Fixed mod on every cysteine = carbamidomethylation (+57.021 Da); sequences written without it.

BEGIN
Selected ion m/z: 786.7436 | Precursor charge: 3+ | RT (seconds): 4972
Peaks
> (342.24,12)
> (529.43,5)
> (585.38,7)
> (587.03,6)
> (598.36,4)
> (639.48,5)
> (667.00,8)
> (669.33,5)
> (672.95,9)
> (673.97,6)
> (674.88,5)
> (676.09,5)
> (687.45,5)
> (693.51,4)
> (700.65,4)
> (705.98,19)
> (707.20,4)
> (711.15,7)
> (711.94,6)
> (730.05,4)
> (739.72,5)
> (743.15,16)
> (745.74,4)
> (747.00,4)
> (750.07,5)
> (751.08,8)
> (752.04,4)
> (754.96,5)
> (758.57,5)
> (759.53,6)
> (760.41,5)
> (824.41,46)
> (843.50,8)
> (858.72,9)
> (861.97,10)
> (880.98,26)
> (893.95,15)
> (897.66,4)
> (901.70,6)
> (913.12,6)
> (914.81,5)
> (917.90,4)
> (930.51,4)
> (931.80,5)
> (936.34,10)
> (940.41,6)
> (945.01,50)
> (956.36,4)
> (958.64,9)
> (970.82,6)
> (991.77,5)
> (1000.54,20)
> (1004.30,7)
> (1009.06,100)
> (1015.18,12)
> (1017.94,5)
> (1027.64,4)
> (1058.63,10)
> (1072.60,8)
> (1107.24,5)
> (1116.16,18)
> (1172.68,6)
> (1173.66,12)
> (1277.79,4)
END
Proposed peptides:
#1 (fo)-TLVQQLYTTLCIEQHQLNK [moderate, 75%]
#2 T(fo)LVQQLYTTLCIEQHQLNK [very weak, 10%]
Same sequence; the site is what is uncertain.
Peak identities for the first candidate:
y9++: 585.38
y12++: 743.15
y13++: 824.41
y14++: 880.98
y15++: 945.01
y16++: 1009.06
y16+++: 672.95
y17++: 1058.63
y17+++: 705.98
b3: 342.24
b6: 711.15
y15-NH3++ or y15-H2O++: 936.34

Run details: The study's record names Mus musculus and Rattus norvegicus. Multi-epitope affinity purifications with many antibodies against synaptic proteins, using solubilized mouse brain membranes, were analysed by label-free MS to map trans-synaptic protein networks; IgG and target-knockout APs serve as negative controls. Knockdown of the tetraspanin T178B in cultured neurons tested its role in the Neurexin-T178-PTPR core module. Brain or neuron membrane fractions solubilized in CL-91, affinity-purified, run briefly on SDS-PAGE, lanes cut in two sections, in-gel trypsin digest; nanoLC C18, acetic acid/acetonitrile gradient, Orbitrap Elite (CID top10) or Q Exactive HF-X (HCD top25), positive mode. Sample conditions: material: brain membrane fraction; treatment: affinity purification with anti-NRX1-3; method: Orbitrap Elite, CID top10. The proteins underwent trypsin digestion. Ions fragmented via CID. MS2 resolution: low (0.5 m/z tolerance).